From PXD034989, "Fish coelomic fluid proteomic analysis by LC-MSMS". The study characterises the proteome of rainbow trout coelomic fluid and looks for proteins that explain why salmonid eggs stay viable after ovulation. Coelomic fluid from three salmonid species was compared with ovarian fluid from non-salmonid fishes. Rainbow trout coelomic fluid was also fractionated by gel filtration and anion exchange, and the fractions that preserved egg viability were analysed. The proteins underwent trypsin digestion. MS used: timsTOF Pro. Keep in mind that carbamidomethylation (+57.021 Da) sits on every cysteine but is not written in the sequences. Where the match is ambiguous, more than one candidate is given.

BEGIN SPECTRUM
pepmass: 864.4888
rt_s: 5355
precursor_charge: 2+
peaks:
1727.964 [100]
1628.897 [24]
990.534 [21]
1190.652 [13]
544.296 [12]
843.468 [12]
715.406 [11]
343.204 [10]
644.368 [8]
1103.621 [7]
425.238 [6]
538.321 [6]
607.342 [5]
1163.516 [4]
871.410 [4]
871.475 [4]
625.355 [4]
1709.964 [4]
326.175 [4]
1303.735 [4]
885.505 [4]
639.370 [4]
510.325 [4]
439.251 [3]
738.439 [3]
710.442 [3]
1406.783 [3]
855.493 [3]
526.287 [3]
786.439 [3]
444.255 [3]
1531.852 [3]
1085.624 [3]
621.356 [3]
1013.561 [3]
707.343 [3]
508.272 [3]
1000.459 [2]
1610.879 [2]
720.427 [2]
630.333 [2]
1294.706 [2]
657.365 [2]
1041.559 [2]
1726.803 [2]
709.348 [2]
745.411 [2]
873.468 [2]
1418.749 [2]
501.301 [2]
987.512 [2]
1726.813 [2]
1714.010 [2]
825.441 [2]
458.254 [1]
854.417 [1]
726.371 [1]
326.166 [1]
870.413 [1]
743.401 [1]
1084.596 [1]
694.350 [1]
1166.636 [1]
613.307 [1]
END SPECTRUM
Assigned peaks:
* 343.204 = y3
* 425.238 = b4
* 439.251 = int(PLDL)
* 444.255 = y4
* 510.325 = a5
* 526.287 = int(PLDLS)
* 538.321 = b5
* 607.342 = b6-18
* 625.355 = b6
* 639.370 = int(PLDLSL)
* 644.368 = y6
* 710.442 = a7
* 715.406 = y7
* 720.427 = b7-18
* 738.439 = b7
* 843.468 = y8
* 855.493 = parent-18^2
* 885.505 = b8
* 990.534 = y9
* 1013.561 = b9
* 1084.596 = b10
* 1103.621 = y10
* 1166.636 = b11-17
* 1190.652 = y11
* 1303.735 = y12
* 1418.749 = y13
* 1531.852 = y14
* 1610.879 = y15-18
* 1628.897 = y15
* 1727.964 = parent
Putative IDs:
1. VPLDLSLFQAVTTPAR (confident)
Modifications: none
Matched intensity: 76%
Bond coverage: 12 of 15
Measured neutral mass: 1726.963 Da